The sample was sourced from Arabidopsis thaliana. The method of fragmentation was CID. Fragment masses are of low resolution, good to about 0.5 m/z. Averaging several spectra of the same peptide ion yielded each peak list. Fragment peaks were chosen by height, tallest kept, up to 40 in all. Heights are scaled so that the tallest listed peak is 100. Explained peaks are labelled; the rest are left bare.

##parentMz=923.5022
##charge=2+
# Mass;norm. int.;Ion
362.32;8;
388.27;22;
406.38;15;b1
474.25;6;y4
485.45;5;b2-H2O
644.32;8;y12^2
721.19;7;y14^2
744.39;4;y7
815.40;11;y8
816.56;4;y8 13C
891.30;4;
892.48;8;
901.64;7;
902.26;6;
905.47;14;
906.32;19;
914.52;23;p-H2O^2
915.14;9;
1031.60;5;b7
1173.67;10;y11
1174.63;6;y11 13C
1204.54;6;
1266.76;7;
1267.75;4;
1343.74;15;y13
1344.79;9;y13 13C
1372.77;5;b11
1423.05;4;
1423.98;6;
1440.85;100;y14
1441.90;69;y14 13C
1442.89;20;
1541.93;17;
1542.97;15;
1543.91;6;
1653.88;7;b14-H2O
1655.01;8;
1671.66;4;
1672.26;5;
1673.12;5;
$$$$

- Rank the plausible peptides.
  {"[iTRAQ8plex]-TPGLTQEANGVAIDR": 0.99}

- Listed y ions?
  y4, y7, y8, y11, y12, y13 and y14.

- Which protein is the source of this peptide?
  Beta carbonic anhydrase 5, chloroplastic (BCA5, Q94CE3), residues 61 to 75.

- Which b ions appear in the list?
  b1, b7 and b11.